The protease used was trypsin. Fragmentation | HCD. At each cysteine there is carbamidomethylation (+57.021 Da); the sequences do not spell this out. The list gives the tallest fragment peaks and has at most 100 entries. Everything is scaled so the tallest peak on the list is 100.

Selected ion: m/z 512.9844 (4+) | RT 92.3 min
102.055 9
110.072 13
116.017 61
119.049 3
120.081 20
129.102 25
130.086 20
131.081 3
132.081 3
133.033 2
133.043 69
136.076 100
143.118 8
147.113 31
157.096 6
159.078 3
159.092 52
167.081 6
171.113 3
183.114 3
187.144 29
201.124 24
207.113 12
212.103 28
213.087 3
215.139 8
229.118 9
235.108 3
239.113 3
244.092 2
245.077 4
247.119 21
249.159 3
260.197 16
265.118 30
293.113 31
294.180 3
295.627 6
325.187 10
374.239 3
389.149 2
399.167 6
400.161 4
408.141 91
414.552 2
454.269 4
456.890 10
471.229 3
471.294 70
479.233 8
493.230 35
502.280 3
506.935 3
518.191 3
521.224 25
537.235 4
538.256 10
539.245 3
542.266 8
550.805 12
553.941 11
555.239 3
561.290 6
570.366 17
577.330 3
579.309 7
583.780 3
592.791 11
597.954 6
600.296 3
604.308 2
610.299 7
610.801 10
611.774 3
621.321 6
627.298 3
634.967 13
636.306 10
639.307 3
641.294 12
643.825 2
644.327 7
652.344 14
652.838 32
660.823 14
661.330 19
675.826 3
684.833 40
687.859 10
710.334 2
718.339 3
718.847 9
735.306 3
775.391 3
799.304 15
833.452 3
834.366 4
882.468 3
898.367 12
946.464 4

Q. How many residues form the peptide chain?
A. It contains 17 residues.

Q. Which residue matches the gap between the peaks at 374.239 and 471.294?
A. It works out to 97.055, which fits proline (P) (residue mass 97.053).

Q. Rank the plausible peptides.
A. {"YEDICPSTHNM[+15.9949]DVPNIK": "99%"}

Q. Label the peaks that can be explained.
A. immonium E = 102.055 | immonium H = 110.072 | y1-H2O = 129.102 | y1-NH3 = 130.086 | immonium C(cam) = 133.043 | immonium Y = 136.076 | y1 = 147.113 | internal DI-CO = 201.124 | internal PN = 212.103 | internal DI = 229.118 | internal TH = 239.113 | internal ED = 245.077 | y2 = 260.197 | a2 = 265.118 | b2 = 293.113 | internal PNI = 325.187 | y3 = 374.239 | internal DIC = 389.149 | b3 = 408.141 | y4-NH3 = 454.269 | y12+++ = 456.890 | y4 = 471.294 | a4 = 493.230 | internal EDIC = 518.191 | b4 = 521.224 | y9++ = 542.266 | y5 = 570.366 | y10-H2O++ = 583.780 | y10++ = 592.791 | y11-CH4SO++ = 604.308 | y11-H2O++ = 627.298 | y11++ = 636.306 | y12-CH4SO++ = 652.838 | y12-H2O++ = 675.826 | y12++ = 684.833 | y8-CH4SO = 882.468 | y8 = 946.464

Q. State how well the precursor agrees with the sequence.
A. The expected m/z is 512.9818, making the error +5.1 ppm.

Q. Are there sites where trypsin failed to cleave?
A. The peptide contains none.

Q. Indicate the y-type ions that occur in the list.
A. y1, y2, y3, y4, y5, y8, y9, y10, y11 and y12.

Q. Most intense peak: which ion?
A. What appears at m/z 136.076 is immonium Y, namely the immonium ion of tyrosine.